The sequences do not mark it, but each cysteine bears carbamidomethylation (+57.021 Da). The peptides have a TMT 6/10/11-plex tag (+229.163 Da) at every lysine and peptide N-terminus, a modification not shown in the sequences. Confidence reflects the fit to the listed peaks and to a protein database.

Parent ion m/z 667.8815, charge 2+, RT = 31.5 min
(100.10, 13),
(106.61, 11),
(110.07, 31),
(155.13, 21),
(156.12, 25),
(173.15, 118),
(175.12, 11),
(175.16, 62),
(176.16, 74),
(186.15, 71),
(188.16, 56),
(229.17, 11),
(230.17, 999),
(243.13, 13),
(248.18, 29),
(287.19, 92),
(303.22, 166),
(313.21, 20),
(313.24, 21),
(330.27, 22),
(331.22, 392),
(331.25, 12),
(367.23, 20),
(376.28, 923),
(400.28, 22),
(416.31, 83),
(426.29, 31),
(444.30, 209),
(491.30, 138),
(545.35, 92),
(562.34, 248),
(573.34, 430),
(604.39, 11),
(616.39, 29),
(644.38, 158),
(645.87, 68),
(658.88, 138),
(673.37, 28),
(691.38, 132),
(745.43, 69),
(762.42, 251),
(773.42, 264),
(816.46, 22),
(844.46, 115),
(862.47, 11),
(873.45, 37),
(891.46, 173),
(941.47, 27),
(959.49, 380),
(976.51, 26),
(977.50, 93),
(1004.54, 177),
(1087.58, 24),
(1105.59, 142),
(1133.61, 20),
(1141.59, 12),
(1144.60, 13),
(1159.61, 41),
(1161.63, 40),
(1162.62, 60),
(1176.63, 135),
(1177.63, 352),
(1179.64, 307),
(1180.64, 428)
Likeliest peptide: TLEAEADK
Match probability: 0.99
Mods: only the fixed ones
Monoisotopic mass: 1333.7495 Da
Precursor error: -0.8 ppm
Intensity explained: 69%
Source protein: Metalloendopeptidase OMA1, mitochondrial (Oma1, D3ZS74)
Protein positions: 369-376
Observed mass: 1333.748 Da
Order not shown by the fragments: none
Assigned peaks:
230.17: whole tag
243.13: int. LE
303.22: a1
331.22: b1
376.28: y1
416.31: a2
426.29: b2-H2O
444.30: b2
491.30: y2
545.35: a3
562.34: y3
573.34: b3
616.39: a4
644.38: b4
658.88: precursor-H2O(2+)
673.37: y4-H2O
691.38: y4
745.43: a5
762.42: y5
773.42: b5
816.46: a6
844.46: b6
873.45: y6-H2O
891.46: y6
941.47: b7-H2O
959.49: b7
1004.54: y7

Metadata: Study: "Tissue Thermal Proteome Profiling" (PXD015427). Species: Rattus norvegicus. Protease used: trypsin. Note that the data were acquired on Q Exactive with HCD fragmentation.